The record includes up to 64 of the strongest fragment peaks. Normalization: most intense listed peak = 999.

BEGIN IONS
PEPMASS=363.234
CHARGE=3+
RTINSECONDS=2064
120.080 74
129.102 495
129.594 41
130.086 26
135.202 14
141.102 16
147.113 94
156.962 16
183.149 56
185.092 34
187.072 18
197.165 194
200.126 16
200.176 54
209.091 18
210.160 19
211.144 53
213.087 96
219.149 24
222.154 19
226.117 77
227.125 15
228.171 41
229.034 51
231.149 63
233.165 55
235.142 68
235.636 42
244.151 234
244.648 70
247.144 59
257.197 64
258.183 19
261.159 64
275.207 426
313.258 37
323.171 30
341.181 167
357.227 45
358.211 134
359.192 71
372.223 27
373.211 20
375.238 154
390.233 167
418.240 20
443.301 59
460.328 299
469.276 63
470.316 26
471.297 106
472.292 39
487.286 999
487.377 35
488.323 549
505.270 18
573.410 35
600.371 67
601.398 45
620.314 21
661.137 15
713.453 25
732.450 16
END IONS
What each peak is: 147.113 [y1 +K]; 275.207 [y2 +K]; 390.233 [y3 +D]; 487.286 [y4 +P]; 244.151 [y4(2+)]; 600.371 [y5 +L]; 713.453 [y6 +L]; 357.227 [y6(2+)]; 228.171 [b2 +KV]; 375.238 [b3 +F]; 488.323 [b4 +L]; 601.398 [b5 +L]; 471.297 [b8(2+) +PDK]; 129.102 [y1-18]; 130.086 [y1-17]; 257.197 [y2-18]; 258.183 [y2-17]; 129.594 [y2-17(2+)]; 372.223 [y3-18]; 373.211 [y3-17]; 469.276 [y4-18]; 235.142 [y4-18(2+)]; 235.636 [y4-17(2+)]; 210.160 [b2-18]; 211.144 [b2-17]; 358.211 [b3-17]; 470.316 [b4-18]; 200.176 [a2]; 460.328 [a4]; 573.410 [a5]; 185.092 [internal PD-28]; 213.087 [internal PD]; 219.149 [internal VF-28]; 233.165 [internal FL-28]; 247.144 [internal VF]; 261.159 [internal FL]; 341.181 [internal PDK]; 120.080 [imm(F)]
Rank 1: KVFLLPDKK [99%]
Explained intensity: 83%
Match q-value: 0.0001
Observed mass: 1086.680 Da
Stretches of unproven order: K1-V2

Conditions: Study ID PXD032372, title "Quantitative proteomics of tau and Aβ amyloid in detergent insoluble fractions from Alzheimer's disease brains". Organism(s): Homo sapiens. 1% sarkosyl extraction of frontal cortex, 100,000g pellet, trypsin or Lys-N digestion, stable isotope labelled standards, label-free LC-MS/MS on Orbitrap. The sample was digested using Lys-N. Run on Orbitrap Eclipse, fragmented with HCD.